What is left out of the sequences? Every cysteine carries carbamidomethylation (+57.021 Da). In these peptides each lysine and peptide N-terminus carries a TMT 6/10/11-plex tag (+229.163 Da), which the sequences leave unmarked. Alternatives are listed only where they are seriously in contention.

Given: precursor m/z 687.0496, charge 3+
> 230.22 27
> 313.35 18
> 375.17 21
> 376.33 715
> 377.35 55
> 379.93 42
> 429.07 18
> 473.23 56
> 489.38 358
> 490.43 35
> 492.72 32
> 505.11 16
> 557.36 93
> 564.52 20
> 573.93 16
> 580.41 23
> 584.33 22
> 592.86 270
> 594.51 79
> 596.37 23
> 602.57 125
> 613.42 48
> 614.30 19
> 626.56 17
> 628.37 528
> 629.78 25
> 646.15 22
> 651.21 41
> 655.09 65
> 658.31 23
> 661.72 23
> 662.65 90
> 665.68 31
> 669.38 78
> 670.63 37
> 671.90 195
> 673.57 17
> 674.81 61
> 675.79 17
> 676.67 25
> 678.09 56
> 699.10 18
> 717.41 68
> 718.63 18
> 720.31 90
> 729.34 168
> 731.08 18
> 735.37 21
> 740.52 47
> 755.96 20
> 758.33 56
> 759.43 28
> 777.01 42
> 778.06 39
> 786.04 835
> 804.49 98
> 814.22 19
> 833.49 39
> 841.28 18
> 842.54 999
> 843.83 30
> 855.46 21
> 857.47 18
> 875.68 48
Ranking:
* ATAPVADEEAASDLLK (0.99)
Calculated monoisotopic mass: 2058.1250 Da
Precursor mass error: +0.9 ppm
Matched intensity: 78%
Cleavages seen: 11 of 15
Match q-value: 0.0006
Neutral mass: 2058.127 Da
Residues whose order the peaks leave open: A1-A3, P4-V5
Assignments: y1 at 376.33; y1 M+1 at 377.35; b3 at 473.23; y2 at 489.38; y2 M+1 at 490.43; b9(2+) at 557.36; b10(2+) at 592.86; y3 at 602.57; b11(2+) at 628.37; b5 at 669.38; b12(2+) at 671.90; y4 at 717.41; b13-H2O(2+) at 720.31; b13(2+) at 729.34; b6 at 740.52; b14(2+) at 786.04; y5 at 804.49; b15(2+) at 842.54; b7 at 855.46; y6 at 875.68

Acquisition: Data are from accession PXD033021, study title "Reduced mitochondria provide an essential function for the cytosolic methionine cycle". The analysed material came from Paratrimastix pyriformis. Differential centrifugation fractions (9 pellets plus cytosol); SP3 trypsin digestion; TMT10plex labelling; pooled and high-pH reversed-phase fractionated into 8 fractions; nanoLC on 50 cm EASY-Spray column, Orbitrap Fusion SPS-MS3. Experimental condition: material: cells; tmt channels: differential centrifugation subcellular fractions (LOPIT). The digesting enzyme was trypsin. Fragmentation: CID; instrument: Orbitrap Fusion. The fragment scans are low resolution (about ±0.5 m/z).